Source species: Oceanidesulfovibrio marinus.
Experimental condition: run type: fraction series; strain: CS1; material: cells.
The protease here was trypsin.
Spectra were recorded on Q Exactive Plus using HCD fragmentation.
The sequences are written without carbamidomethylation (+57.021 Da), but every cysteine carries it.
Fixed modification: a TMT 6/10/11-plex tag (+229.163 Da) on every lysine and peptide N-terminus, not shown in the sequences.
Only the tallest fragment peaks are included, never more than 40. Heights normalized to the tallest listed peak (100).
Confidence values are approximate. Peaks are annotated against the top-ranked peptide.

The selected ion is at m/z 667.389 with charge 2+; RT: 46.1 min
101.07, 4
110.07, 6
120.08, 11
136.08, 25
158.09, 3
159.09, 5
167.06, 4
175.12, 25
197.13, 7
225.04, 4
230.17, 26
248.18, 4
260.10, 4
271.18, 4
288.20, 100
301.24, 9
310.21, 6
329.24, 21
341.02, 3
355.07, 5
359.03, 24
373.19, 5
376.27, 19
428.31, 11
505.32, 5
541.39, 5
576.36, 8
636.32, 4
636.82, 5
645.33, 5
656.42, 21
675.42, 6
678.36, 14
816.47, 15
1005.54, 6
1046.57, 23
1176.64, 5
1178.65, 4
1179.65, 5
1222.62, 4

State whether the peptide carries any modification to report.
The answer is no.

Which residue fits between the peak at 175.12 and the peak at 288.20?
The two peaks differ by 113.08; this matches leucine or isoleucine (L/I), residue mass 113.08.

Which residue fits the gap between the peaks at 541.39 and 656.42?
It works out to 115.03, which fits aspartate (D) (residue mass 115.03).

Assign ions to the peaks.
y1 +R	175.12
y2 +I	288.20
y5 +FQD	678.36
y8 +VLD	1005.54
b1 +V	329.24
b2 +V	428.31
b3 +L	541.39
b4 +D	656.42
b7 +FQD	1046.57
y1-NH3	158.09
y2-NH3	271.18
a1	301.24
Imm-Q	101.07
Imm-F	120.08
whole tag	230.17

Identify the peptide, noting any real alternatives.
VVLDFQDIR
Match probability: 99%
Runners-up: nothing close

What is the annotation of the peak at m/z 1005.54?
m/z: 1005.54 | Ion: y8 | Description: the last 8 residues (VLDFQDIR), charge 1+

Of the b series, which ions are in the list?
b1, b2, b3, b4 and b7.

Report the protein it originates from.
N-acetylmuramoyl-L-alanine amidase (DQK91_03325, A0A6P1ZKT7), residues 301 to 309.

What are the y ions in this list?
y1, y2, y5 and y8.